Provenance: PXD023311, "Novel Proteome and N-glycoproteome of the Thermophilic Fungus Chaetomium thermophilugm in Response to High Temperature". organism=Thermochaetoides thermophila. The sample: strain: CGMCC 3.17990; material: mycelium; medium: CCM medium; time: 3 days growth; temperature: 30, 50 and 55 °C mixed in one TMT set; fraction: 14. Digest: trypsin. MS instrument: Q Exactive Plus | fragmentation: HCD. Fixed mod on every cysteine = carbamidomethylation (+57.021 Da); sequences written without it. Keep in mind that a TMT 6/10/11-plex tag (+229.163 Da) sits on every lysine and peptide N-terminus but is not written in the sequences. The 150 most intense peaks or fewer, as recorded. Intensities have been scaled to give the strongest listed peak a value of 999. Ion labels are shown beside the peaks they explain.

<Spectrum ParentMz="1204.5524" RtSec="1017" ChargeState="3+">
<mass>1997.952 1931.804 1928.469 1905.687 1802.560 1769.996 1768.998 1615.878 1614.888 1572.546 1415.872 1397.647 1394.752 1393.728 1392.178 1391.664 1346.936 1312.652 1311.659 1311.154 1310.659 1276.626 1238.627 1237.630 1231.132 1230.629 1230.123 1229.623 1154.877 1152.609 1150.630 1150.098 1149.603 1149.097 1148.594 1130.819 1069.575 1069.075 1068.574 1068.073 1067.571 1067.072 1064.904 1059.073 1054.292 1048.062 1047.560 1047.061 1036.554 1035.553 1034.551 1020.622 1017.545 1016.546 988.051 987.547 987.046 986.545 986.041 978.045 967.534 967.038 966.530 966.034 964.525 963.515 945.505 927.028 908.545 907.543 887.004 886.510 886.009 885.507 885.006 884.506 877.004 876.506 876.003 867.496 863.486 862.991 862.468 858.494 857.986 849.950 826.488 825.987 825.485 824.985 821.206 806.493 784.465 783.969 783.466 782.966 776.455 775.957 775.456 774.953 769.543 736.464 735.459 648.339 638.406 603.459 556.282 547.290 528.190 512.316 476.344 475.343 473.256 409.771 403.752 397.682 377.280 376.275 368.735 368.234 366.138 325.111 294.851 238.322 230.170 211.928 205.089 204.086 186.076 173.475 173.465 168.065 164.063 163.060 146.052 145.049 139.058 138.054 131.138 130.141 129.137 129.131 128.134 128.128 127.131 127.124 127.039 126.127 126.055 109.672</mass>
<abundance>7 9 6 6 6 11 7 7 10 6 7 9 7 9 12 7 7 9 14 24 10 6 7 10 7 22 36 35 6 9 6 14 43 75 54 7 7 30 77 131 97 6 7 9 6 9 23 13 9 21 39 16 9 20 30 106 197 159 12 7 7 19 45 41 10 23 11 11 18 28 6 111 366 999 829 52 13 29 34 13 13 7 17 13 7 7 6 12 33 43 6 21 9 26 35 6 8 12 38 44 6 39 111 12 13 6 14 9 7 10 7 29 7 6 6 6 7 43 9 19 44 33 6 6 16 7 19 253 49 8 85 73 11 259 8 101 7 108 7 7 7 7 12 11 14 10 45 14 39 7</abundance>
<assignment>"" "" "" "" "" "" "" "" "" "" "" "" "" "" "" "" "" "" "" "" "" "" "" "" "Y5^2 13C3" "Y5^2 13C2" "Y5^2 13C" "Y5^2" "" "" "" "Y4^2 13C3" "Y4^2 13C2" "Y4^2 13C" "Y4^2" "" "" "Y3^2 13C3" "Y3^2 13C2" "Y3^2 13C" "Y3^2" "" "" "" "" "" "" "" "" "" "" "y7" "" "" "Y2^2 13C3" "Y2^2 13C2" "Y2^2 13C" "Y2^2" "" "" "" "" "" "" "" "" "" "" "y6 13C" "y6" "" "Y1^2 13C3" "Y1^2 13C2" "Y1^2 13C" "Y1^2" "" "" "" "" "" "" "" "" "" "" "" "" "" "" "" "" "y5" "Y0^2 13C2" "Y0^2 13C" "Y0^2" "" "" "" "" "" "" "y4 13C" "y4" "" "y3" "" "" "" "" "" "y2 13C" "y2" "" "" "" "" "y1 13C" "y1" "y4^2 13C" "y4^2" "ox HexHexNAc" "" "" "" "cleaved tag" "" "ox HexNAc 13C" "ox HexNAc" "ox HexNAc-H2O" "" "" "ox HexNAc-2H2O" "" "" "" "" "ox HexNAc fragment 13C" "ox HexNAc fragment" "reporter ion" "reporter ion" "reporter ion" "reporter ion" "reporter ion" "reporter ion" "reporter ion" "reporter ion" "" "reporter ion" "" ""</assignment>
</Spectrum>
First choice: NTTLTAPYVK carrying about 2044 Da of N-glycan of unsettled composition, taking the precursor as the M+2 isotope peak
Confidence in the match: 90%